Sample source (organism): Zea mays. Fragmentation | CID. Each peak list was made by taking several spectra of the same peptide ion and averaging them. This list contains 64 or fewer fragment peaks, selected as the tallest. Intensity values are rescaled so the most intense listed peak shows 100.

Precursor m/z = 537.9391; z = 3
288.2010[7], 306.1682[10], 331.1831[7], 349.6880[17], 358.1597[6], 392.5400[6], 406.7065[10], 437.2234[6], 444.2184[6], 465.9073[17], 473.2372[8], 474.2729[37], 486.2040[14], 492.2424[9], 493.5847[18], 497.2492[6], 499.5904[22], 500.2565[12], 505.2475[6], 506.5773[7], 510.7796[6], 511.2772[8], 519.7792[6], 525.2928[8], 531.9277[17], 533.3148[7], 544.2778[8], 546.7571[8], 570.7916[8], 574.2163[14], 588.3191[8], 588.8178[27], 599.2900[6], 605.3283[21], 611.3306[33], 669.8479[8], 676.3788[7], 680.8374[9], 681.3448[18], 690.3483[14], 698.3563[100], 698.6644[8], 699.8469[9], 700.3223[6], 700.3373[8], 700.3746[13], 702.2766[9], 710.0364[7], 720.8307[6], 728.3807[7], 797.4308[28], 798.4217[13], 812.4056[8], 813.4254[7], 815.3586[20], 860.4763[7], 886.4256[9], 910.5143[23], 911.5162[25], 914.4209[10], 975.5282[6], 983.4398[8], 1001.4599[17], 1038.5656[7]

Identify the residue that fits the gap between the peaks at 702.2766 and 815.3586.
The match is leucine or isoleucine (L/I): gap 113.0820, residue mass 113.0841.

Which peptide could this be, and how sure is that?
DTGYHQLVSHWLR 99%

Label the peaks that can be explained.
698.3563 -> y5+; 474.2729 -> y3+; 611.3306 -> y4+; 797.4308 -> y6+; 911.5162 -> y7+ isotope; 910.5143 -> y7+; 499.5904 -> y12+++; 815.3586 -> b7+; 681.3448 -> y5-NH3+; 1001.4599 -> b9+; 531.9277 -> parent-H2O+++; 349.6880 -> y5++; 465.9073 -> y11+++; 486.2040 -> internal-GYHQ; 574.2163 -> b5+; 798.4217 -> y6+ isotope; 914.4209 -> b8+; 306.1682 -> y4++; 886.4256 -> a8+; 702.2766 -> b6+; 669.8479 -> y10++; 983.4398 -> b9-H2O+; 588.3191 -> y9++; 511.2772 -> y8-NH3++; 1038.5656 -> y8+; 288.2010 -> y2+; 510.7796 -> y8-H2O++; 437.2234 -> internal-HWL; 519.7792 -> y8++